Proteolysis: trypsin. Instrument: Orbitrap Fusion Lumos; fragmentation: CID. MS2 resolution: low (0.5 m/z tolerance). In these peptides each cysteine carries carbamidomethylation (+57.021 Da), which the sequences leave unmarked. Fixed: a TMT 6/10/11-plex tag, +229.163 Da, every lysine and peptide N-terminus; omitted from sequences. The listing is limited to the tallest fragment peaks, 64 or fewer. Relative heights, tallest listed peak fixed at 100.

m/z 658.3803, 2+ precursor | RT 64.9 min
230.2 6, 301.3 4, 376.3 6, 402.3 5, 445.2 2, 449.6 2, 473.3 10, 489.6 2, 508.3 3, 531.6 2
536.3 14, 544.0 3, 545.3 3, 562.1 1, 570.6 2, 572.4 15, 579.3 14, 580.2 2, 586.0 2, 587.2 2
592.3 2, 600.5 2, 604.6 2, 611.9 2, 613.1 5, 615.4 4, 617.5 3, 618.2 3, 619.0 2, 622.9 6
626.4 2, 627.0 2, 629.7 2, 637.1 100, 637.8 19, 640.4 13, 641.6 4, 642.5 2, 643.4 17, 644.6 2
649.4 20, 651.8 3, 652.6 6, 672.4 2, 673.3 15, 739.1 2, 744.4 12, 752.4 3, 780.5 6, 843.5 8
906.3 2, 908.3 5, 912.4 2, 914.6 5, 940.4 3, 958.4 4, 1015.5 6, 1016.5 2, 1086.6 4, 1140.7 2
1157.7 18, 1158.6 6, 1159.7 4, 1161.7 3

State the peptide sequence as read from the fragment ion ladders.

A precursor at m/z 658.3803 with charge 2+ means a neutral mass of 1314.746 Da.

The y series is read from the C-terminus and starts from water plus a proton (19.018):
y1 376.3: +357.3 = K(+229.16)
y2 536.3: +160.0 = C(+57.02)
y3 673.3: +137.0 = H
y4 744.4: +71.1 = A
y5 843.5: +99.1 = V
y6 914.6: +71.1 = A
y7 1015.5: +100.9 = T
Beyond the last y ion, up to the whole peptide (MH+): 300.3 = A with the terminal +229.16

b fragments, read from the N-terminus, starting with one proton (1.007):
b1 301.3: +300.3 = A with the terminal +229.16
b2 402.3: +101.0 = T
b3 473.3: +71.0 = A
b4 572.4: +99.1 = V
b5 643.4: +71.0 = A
b6 780.5: +137.1 = H
b7 940.4: +159.9 = C(+57.02)
Final b -> MH+ less water: 357.3 = K(+229.16)

The match is ATAVAHCK (calculated mass 1314.748 Da).

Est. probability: 99%
Peak annotations:
- b1, 301.3
- y1, 376.3
- b2, 402.3
- b3, 473.3
- y7++, 508.3
- y2, 536.3
- b4, 572.4
- a5, 615.4
- b5, 643.4
- b5 isotope, 644.6
- prec-H2O++, 649.4
- y3, 673.3
- y4, 744.4
- b6, 780.5
- y5, 843.5
- y6, 914.6
- b7, 940.4
- y7, 1015.5
- y7 isotope, 1016.5